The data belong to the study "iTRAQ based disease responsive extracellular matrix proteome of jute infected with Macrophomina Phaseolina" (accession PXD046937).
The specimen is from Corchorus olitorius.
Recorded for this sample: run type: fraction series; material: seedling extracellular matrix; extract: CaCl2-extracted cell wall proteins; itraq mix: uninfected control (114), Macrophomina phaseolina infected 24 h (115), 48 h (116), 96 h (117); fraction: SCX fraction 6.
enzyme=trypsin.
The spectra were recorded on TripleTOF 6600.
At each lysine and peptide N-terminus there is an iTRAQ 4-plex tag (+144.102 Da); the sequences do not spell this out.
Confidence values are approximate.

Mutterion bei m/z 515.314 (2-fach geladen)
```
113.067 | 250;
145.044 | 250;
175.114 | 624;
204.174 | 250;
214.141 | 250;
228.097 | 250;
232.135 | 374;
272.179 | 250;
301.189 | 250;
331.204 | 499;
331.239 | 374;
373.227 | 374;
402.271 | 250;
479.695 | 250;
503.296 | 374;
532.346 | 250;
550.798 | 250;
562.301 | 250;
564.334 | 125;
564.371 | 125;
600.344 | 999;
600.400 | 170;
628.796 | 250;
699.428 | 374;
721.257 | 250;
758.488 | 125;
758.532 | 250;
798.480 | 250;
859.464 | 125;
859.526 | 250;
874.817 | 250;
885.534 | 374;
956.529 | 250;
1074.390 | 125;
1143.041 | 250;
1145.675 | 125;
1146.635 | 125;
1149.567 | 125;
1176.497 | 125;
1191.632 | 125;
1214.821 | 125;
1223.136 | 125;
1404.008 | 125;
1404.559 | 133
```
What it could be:
* SVVPIASGR 99%
Theoretical neutral mass: 1028.6100 Da | Matched intensity: 33% | Cleavages seen: 6 of 8 | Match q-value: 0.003 | Source protein: Peptidase A1 (COLO4_20668, A0A1R3IXS2) | Position in protein: 78-86 | Species: Corchorus olitorius
Explained peaks:
175.11 → y(1)
503.30 → y(5)
600.34 → y(6)
699.43 → y(7)
232.14 → b(1)
331.20 → b(2)
798.48 → b(7)
402.27 → a(3)